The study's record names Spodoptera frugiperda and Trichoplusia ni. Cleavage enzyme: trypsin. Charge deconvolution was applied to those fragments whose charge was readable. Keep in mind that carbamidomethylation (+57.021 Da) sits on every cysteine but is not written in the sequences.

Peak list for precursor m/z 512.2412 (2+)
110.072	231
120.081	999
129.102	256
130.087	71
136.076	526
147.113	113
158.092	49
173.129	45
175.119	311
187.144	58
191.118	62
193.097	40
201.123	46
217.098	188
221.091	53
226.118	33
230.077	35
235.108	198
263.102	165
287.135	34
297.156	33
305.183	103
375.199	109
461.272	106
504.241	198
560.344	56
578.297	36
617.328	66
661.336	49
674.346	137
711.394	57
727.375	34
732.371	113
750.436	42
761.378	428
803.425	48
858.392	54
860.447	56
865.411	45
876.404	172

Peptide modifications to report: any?
No, nothing to report.

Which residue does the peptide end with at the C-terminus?
Arginine [R].

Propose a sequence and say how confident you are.
  FDSGIEAER (firm, 99%)

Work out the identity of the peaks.
120.081 is imm F | 761.378 is y7 | 175.119 is y1 | 504.241 is y4 | 235.108 is a2 | 876.404 is y8 | 263.102 is b2 | 674.346 is y6 | 375.199 is y3 | 617.328 is y5 | 858.392 is y8-H2O | 158.092 is y1-NH3 | 287.135 is y2-NH3